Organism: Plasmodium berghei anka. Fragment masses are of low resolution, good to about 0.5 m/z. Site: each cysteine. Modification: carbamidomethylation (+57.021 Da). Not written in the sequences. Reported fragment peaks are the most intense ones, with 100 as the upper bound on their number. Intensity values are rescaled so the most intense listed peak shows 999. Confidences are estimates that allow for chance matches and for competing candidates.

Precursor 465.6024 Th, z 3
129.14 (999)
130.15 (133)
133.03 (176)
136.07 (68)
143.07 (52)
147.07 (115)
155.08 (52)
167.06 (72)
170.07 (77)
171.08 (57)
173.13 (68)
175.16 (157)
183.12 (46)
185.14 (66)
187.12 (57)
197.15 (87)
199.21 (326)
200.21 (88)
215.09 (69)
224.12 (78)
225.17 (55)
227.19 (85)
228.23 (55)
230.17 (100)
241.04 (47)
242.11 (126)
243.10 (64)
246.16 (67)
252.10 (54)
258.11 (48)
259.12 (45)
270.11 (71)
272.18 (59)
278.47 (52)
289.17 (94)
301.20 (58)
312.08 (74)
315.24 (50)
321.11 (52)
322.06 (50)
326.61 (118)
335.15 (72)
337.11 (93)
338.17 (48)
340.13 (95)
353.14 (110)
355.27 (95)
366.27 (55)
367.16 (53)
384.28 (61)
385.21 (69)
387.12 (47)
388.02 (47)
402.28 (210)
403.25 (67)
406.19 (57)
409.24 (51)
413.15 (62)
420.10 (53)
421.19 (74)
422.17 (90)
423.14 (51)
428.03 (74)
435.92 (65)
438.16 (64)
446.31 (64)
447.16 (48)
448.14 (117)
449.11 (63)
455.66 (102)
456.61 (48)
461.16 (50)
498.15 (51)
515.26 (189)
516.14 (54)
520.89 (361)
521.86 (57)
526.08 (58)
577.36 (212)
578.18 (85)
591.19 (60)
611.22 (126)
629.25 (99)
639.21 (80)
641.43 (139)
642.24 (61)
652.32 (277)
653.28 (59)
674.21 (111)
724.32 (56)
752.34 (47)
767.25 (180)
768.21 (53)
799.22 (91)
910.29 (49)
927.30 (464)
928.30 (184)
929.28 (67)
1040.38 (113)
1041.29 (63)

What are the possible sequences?
IKLICDHIINR
Reliability: almost certain, 99%

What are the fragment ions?
175.16  y1
289.17  y2
402.28  y3
515.26  y4
652.32  y5
326.61  y5++
767.25  y6
927.30  y7
1040.38  y8
520.89  y8++
577.36  y9++
641.43  y10++
242.11  b2
355.27  b3
224.12  b2-H2O
337.11  b3-H2O
611.22  b10++ or b5-NH3
403.25  y3 iso1
516.14  y4 iso1
653.28  y5 iso1
768.21  y6 iso1
928.30  y7 iso1
1041.29  y8 iso1

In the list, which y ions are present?
y1, y2, y3, y4, y5, y6, y7, y8, y9 and y10.